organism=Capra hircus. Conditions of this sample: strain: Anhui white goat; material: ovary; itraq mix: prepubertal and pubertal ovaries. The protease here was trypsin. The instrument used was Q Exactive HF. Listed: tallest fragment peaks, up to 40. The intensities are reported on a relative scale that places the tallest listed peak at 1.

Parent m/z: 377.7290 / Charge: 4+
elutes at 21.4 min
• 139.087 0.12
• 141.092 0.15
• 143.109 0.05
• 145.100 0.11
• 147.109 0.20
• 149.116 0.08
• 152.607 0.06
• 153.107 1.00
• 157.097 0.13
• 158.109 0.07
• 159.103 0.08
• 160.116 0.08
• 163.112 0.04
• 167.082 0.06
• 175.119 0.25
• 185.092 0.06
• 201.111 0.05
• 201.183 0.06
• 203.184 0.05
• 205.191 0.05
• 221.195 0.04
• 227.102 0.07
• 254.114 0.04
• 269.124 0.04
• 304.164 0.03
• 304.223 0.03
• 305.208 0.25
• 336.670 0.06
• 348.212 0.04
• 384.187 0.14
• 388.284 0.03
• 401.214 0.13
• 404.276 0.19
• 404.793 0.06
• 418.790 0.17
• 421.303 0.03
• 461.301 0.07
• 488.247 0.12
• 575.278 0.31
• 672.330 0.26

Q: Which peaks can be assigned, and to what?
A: y1 = 175.119; y3++ = 201.111; y2 = 304.164; y6++ = 336.670; y3-NH3 = 384.187; y3 = 401.214; y4 = 488.247; y5 = 575.278; y6 = 672.330

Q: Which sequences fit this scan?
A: [iTRAQ8plex]-VK[iTRAQ8plex]PSSPER
Est. probability: 0.99

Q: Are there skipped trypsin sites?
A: None were missed.